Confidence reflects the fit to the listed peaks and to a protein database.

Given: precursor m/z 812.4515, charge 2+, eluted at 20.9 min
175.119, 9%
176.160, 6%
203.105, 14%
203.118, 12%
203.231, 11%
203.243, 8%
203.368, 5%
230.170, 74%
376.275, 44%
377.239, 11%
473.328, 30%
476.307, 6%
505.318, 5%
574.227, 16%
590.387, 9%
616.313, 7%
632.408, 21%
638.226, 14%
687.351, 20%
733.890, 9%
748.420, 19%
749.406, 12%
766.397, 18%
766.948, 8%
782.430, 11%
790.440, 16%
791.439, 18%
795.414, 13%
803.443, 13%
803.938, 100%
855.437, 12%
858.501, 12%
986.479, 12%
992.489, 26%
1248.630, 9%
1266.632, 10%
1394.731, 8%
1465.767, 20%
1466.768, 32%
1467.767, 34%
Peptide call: [TMT6plex]-FVRPETC[Carbamidomethyl]EK[TMT6plex], near certain
Elemental formula: C66[13C]8H120N16[15N]2O20S
Theoretical neutral mass: 1622.8856 Da
Precursor mass error: +1.7 ppm
Explained intensity: 46%
Backbone bonds with an ion: 6 of 8
Neutral mass: 1622.888 Da
Peak identities:
- tag ion, 230.170
- y1+, 376.275
- b1+, 377.239
- b2+, 476.307
- y2+, 505.318
- b3+, 632.408
- y4+, 766.397
- parent-H2O++, 803.443
- parent-NH3++, 803.938
- b5+, 858.501
- y6+, 992.489
- b8+, 1248.630

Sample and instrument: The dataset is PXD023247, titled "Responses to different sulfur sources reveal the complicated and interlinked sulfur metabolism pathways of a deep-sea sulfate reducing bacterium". The sample was obtained from Oceanidesulfovibrio marinus. Experimental condition: run type: fraction series; strain: CS1; material: cells. Digestion enzyme: trypsin. The mass spectrometer used was Q Exactive Plus, with HCD as the fragmentation method.